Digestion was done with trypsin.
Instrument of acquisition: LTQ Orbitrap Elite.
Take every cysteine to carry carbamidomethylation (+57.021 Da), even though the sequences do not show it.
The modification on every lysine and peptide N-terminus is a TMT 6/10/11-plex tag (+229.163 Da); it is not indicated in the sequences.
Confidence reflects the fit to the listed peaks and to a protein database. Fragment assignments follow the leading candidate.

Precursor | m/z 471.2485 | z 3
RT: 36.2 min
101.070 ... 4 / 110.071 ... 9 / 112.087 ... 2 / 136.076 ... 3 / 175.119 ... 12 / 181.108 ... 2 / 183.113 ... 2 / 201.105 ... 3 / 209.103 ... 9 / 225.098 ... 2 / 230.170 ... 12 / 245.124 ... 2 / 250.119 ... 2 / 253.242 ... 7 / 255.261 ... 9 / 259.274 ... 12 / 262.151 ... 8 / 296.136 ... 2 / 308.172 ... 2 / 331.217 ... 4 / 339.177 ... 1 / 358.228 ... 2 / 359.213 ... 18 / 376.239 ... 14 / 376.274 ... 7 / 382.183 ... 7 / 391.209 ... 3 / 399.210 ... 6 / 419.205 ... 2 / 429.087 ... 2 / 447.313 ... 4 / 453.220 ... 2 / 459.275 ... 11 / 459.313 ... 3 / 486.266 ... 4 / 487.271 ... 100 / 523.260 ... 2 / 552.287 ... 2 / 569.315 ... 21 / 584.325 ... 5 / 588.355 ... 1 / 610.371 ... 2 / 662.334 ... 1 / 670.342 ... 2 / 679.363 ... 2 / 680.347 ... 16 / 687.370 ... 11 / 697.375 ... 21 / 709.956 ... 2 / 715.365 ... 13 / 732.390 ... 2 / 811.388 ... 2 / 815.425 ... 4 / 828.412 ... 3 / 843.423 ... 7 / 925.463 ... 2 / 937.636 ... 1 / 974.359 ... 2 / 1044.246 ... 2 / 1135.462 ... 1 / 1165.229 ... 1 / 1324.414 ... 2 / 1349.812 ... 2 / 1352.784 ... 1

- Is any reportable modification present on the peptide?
  Negative.

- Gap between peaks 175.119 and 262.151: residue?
  It works out to 87.032, which fits serine (S) (residue mass 87.032).

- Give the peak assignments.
  175.119: y1 +R, 262.151: y2 +S, 399.210: y3 +H, 569.315: y5 +VA, 697.375: y6 +Q, 828.412: y7 +M, 925.463: y8 +P, 359.213: b1 +E, 487.271: b2 +Q, 584.325: b3 +P, 715.365: b4 +M, 843.423: b5 +Q, 245.124: y2-NH3, 382.183: y3-NH3, 453.220: y4-NH3, 552.287: y5-NH3, 679.363: y6-H2O, 680.347: y6-NH3, 811.388: y7-NH3, 331.217: a1, 459.275: a2, 687.370: a4, 815.425: a5, 181.108: AH-CO internal, 209.103: AH internal, 225.098: HS internal, 296.136: AHS internal, 308.172: VAH internal, 101.070: immonium Q, 110.071: immonium H, 112.087: immonium R-NH3, 230.170: whole tag

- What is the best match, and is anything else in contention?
  EQPMQVAHSR
Match probability: 0.99

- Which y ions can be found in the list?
  y1, y2, y3, y5, y6, y7 and y8.

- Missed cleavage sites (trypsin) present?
  It has none.

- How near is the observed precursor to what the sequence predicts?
  Calc. m/z 471.2486, error -0.3 ppm.

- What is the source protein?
  Tektin (MGAL_10B026084, A0A8B6GHQ1), residues 442 to 451.